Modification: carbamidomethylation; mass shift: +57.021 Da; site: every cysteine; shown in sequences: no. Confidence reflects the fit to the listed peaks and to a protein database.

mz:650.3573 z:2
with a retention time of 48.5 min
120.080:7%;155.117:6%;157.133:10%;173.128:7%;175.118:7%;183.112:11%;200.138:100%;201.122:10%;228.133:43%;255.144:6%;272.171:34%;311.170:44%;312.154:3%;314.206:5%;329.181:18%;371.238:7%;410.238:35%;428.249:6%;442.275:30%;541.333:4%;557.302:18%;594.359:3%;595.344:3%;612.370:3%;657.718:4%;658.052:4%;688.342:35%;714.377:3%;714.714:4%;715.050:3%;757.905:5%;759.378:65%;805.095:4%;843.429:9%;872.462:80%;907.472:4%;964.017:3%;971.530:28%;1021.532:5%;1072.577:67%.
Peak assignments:
y1 +R 175.118
y2 +P 272.171
y3 +V 371.238
y4 +A 442.275
y5 +D 557.302
y6 +M 688.342
y7 +A 759.378
y8 +L 872.462
y9 +V 971.530
y10 +T 1072.577
b2 +NI 228.133
b3 +T 329.181
b4 +V 428.249
b5 +L 541.333
b6 +A 612.370
y2-17 255.144
b3-18 311.170
b3-17 312.154
b4-18 410.238
b6-18 594.359
b6-17 595.344
a2 200.138
int. TV-28 173.128
int. TV-18 183.112
int. TV 201.122
int. ITV 314.206
Peptide matches:
* NITVLAMDAVPR	firm, 99%
Modifications: none | Calculated monoisotopic mass: 1298.7017 Da | Mass error: -1.2 ppm | Explained intensity: 90% | Cleavages seen: 10 of 11 | Protein: NAD(P) transhydrogenase subunit alpha (MSMEI_0106, I7FCH0) | Protein positions: 109-120 | Observed mass: 1298.700 Da

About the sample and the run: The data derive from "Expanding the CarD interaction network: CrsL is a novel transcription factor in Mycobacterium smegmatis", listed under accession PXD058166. Sample organism: Mycolicibacterium smegmatis. The sample: material: cells; genotype: ApeB-FLAG; treatment: anhydrotetracycline induction; dose: 10 ng/mL anhydrotetracycline; time: stationary phase (24 h); medium: Middlebrook 7H9 with 0.2% glycerol and 0.05% Tween 80; extract: anti-FLAG immunoprecipitation eluate. The digestion used trypsin. MS/MS on Orbitrap Fusion Lumos, fragmentation by HCD.